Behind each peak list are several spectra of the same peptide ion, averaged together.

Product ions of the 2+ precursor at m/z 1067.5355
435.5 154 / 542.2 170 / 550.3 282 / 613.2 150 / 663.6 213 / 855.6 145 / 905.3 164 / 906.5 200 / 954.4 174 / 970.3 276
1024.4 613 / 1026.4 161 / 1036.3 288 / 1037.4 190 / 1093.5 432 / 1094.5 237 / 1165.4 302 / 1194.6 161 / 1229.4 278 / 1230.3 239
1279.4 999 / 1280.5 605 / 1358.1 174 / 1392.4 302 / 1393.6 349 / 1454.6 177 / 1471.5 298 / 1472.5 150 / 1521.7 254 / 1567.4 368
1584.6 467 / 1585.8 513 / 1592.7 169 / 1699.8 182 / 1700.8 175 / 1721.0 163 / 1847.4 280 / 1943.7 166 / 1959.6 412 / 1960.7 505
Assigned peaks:
y4: 550.3
y7: 905.3
y8: 1036.3
y9: 1093.5
y11: 1279.4
y12: 1392.4
y13: 1521.7
y14: 1592.7
y15: 1721.0
y16²⁺: 954.4
b4: 542.2
b5: 613.2
b8: 970.3
b11: 1229.4
b13: 1471.5
b14: 1584.6
b15: 1699.8
b17: 1959.6
b9-NH3: 1024.4
b13-NH3: 1454.6
y8+i: 1037.4
y9+i: 1094.5
b11+i: 1230.3
y11+i: 1280.5
b13+i: 1472.5
b15+i: 1700.8
b17+i: 1960.7
Possible peptides:
#1 NIWQAEIDAGMEIIDFLR | very strong, 99%
Mods: none
Formula: C96H148N24O29S
Calculated mass: 2133.0565 Da
Explained intensity: 72%

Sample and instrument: Sample source (organism): Schizosaccharomyces pombe. Peptide fragmentation: CID. Fragments were measured at unit resolution, so match them within 0.5 m/z.